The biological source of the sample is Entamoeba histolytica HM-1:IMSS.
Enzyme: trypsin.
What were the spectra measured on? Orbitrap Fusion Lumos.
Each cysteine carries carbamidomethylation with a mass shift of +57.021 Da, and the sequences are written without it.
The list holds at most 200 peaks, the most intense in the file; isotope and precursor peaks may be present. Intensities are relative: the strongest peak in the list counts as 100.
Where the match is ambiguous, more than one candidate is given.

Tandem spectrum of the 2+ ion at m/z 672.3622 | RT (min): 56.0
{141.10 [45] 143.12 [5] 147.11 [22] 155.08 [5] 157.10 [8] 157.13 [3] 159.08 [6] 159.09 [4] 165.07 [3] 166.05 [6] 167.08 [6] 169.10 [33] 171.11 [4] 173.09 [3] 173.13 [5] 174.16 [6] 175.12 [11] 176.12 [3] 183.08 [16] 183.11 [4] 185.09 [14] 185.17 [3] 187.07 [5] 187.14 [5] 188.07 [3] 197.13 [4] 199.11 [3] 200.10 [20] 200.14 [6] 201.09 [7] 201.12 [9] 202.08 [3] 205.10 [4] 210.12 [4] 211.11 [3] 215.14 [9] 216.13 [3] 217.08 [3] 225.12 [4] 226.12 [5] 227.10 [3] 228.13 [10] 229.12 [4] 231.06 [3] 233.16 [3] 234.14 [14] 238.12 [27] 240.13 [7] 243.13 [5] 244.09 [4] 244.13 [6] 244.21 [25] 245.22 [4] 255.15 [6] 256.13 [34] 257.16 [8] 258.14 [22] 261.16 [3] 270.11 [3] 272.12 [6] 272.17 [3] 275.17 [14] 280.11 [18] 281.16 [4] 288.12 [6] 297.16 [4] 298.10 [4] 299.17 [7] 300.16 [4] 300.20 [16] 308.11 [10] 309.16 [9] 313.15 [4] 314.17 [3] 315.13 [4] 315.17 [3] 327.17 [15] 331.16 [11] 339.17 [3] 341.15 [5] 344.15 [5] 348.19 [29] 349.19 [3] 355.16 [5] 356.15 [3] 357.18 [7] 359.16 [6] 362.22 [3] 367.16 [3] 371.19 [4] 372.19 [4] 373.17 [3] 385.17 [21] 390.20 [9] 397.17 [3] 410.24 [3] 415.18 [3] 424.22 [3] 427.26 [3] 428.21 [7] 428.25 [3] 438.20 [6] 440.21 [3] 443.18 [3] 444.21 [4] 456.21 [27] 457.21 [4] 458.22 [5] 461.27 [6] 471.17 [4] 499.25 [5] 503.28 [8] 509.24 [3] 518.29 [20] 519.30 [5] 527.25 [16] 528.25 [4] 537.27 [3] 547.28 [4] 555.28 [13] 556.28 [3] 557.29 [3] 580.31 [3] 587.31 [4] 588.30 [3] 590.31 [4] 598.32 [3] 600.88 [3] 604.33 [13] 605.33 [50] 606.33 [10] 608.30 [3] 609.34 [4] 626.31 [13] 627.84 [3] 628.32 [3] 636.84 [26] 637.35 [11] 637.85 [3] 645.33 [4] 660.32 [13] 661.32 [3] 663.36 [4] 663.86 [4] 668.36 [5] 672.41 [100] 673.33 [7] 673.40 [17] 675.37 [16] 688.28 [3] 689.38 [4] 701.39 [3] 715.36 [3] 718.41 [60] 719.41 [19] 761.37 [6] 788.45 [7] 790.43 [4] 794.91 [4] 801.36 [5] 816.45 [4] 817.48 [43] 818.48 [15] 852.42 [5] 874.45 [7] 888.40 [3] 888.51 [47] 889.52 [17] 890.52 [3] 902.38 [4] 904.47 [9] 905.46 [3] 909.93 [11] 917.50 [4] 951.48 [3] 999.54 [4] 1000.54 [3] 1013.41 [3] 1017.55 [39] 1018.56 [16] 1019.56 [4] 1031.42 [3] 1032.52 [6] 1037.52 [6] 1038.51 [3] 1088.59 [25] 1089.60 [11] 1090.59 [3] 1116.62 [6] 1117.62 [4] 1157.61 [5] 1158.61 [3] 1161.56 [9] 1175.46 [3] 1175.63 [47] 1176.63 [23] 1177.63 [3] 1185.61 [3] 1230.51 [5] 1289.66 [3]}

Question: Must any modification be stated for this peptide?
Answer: Nope.

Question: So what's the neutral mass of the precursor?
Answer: The calculation (m/z − 1.00728) × 2 returns 1342.710 Da.

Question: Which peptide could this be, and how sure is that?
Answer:
#1 APSAEAVISGINSK - 0.99

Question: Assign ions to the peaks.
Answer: y_7 = 718.41, y_6 = 605.33, y_9 = 888.51, y_12 = 1175.63, a_2 = 141.10, y_8 = 817.48, y_10 = 1017.55, b_3 = 256.13, b_2 = 169.10, y_3 = 348.19, b_3-18 = 238.12, b_5 = 456.21, y_13^2 = 636.84, y_11 = 1088.59, y_12 iso1 = 1176.63, y_1 = 147.11, internal ISG = 258.14, internal PSAE = 385.17, y_5 = 518.29, y_7 iso1 = 719.41, y_9 iso1 = 889.52, internal AE-18 = 183.08, y_10 iso1 = 1018.56, b_6 = 527.25, b_4 = 327.17, y_8 iso1 = 818.48, y_2 = 234.14, internal PS = 185.09, internal PSAEAV = 555.28, b_7 = 626.31, y_11 iso1 = 1089.60, y_13^2 iso1 = 637.35, y_3-17 = 331.16, y_6 iso1 = 606.33, a_3 = 228.13, b_4-18 = 309.16, internal IS = 201.12, internal PS-28 = 157.10, a_5 = 428.21, internal ISG-18 = 240.13, a_4 = 299.17, internal AE = 201.09, internal PS-18 = 167.08, internal SA = 159.08, internal AEA = 272.12, internal SAEA = 359.16, internal SAE = 288.12, b_5-18 = 438.20, y_4 = 461.27, y_12-18 = 1157.61, a_6 = 499.25, internal AV-28 = 143.12, y_5 iso1 = 519.30, internal IS-28 = 173.13, y_10-18 = 999.54, internal AV = 171.11, internal AEAV = 371.19, internal EAV = 300.16, y_6-18 = 587.31, precursor-18^2 iso1 = 663.86, internal IS-18 = 183.11, b_5 iso1 = 457.21, y_10 iso2 = 1019.56, b_6 iso1 = 528.25, precursor-18^2 = 663.36, internal INS-18 = 297.16, internal SGIN = 372.19, internal SAE-18 = 270.11, a_7 = 598.32, y_9 iso2 = 890.52, y_3 iso1 = 349.19, internal NS = 202.08, y_12-18 iso1 = 1158.61, b_7-18 = 608.30, internal PSAEAV iso1 = 556.28, y_12 iso2 = 1177.63, y_13-18^2 = 627.84, y_13^2 iso2 = 637.85, y_7-17 = 701.39, y_6-17 = 588.30, b_6-18 = 509.24, y_11 iso2 = 1090.59, y_2-18 = 216.13, internal AE-28 = 173.09, internal INS = 315.17
Likely interfering peptide: AQDDLADKEDELATLDQK (3+, m/z 673.32): b_2 = 200.10, y_2 = 275.17, b_3 = 315.13, y_3 = 390.20, y_4 = 503.28, y_5 = 604.33, y_6 = 675.37, y_7 = 788.45, y_8 = 917.50, y_9 = 1032.52, y_10 = 1161.56, b_11 = 1230.51, y_11 = 1289.66